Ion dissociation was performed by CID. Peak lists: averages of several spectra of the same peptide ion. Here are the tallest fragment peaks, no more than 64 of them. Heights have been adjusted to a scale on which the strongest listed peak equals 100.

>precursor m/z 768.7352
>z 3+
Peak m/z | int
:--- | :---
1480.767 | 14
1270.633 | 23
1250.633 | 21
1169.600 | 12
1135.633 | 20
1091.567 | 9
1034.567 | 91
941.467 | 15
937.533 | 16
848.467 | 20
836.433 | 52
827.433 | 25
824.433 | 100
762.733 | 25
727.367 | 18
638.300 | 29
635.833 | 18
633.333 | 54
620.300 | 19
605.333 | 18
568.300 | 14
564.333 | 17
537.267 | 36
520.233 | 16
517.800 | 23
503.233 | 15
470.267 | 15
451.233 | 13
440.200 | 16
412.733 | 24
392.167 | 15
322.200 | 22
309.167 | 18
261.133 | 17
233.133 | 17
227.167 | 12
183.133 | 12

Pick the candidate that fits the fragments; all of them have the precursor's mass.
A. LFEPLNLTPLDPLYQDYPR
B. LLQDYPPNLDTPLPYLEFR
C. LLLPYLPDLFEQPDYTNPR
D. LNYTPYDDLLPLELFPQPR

The answer is B. b and y ions with a match: 0 for A, 21 for B, 1 for C and 1 for D.

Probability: 99%
Ion assignments:
ion	m/z
y2	322.200
y3	451.233
y4	564.333
y5	727.367
y6	824.433
y6²⁺	412.733
y7	937.533
y8	1034.567
y8²⁺	517.800
y9	1135.633
y9²⁺	568.300
y10	1250.633
y14²⁺	836.433
b2	227.167
b4	470.267
b5	633.333
b7	827.433
b8	941.467
b10	1169.600
b11	1270.633
b13	1480.767
a5	605.333
parent-H2O³⁺	762.733
int PPNLD	537.267